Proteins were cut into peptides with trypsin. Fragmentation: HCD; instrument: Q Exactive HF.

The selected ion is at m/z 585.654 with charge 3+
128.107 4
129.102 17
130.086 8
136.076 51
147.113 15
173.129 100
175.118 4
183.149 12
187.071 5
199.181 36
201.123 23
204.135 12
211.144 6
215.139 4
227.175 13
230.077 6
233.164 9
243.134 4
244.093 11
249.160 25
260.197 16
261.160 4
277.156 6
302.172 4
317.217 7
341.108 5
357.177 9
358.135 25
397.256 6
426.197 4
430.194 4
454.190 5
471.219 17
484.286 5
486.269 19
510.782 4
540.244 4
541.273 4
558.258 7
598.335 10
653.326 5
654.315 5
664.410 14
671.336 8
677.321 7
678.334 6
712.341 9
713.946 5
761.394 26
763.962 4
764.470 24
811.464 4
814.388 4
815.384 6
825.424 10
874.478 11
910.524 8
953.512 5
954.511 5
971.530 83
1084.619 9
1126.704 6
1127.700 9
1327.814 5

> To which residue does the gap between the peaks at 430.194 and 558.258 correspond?
The interval measures 128.064 and matches glutamine (Q), residue mass 128.059.

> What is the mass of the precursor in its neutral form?
From (m/z − 1.00728) × 3 we get 1753.940 Da.

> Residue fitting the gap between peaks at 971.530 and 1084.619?
The gap is 113.089, which matches leucine or isoleucine (L/I), residue mass 113.084.

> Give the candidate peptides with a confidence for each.
SLNDQLLPLYNSHLK (99%)

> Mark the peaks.
y1-H2O+ (129.10), y1-NH3+ (130.09), Y immonium (136.08), y1+ (147.11), a2+ (173.13), int(LP-CO) (183.15), int(LL-CO) (199.18), b2+ (201.12), int(LP) (211.14), int(LL) (227.18), int(ND) (230.08), int(DQ) (244.09), int(LY-CO) (249.16), y2+ (260.20), int(LY) (277.16), int(DQL) (357.18), int(NDQ) (358.14), y3+ (397.26), b4+ (430.19), int(LNDQ) (471.22), y4+ (484.29), y8++ (486.27), b5-H2O+ (540.24), b5+ (558.26), y5+ (598.34), b6-H2O+ (653.33), b6-NH3+ (654.32), b6+ (671.34), int(PLYNSH) (712.34), y6+ (761.39), y7+ (874.48), y8-H2O+ (953.51), y8-NH3+ (954.51), y8+ (971.53), y9+ (1084.62)

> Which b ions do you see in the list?
b2, b4, b5 and b6.

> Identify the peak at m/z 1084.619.
Peak m/z 1084.619 -> y9+: the last 9 residues (LPLYNSHLK), charge 1+.

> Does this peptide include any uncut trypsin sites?
None were missed.

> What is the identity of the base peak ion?
The peak at m/z 173.129 belongs to a2+, i.e. the first 2 residues (SL), charge 1+, minus CO.